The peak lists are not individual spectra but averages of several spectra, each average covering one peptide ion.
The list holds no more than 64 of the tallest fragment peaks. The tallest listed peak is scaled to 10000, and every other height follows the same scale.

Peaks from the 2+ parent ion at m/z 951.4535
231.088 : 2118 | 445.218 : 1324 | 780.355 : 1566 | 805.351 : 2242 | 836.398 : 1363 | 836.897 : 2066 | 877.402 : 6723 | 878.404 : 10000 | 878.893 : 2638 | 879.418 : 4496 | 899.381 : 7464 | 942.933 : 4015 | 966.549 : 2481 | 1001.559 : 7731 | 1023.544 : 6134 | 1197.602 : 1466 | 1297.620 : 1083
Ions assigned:
y(12): 1297.620
y(15)²⁺: 836.398
b(4): 445.218
b(16)²⁺: 878.404
parent-NH3²⁺: 942.933
y(15)²⁺ iso1: 836.897
b(16)²⁺ iso1: 878.893
Shortlist:
- TEITC(+57.02)TAC(+57.02)GGHLGHIFK, strong
Formula: C81H128N24O25S2; Calculated mass: 1900.8924 Da; Backbone bonds with an ion: 4 of 16; Stretches of unproven order: T1-E2, I3-T4, T6-F16

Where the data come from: Source organism: Zea mays. Spectra were acquired by CID fragmentation.